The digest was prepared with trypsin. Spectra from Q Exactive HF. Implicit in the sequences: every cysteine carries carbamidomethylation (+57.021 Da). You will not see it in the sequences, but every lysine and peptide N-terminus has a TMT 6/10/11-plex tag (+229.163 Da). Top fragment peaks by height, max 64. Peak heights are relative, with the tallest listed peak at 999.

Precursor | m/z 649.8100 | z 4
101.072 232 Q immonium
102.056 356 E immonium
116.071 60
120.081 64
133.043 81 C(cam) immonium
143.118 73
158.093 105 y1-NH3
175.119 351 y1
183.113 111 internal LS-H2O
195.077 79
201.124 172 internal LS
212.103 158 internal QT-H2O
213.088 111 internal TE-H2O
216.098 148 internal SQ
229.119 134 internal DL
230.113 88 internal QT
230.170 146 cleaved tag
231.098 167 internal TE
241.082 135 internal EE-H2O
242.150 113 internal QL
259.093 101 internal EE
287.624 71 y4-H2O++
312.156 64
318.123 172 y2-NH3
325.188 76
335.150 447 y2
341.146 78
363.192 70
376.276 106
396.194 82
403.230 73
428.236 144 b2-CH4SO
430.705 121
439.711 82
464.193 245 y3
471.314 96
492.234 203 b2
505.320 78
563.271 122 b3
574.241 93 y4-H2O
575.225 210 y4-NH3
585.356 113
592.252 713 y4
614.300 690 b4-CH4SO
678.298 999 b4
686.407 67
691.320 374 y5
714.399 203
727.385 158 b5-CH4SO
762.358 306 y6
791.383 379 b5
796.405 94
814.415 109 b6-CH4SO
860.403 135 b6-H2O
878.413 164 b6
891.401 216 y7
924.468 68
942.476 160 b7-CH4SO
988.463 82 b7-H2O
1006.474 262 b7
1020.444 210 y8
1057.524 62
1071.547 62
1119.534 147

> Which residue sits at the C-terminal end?
R, arginine.

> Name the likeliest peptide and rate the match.
M[Oxidation]DADLSQLQTEVEEAVQECR
Probability: 99%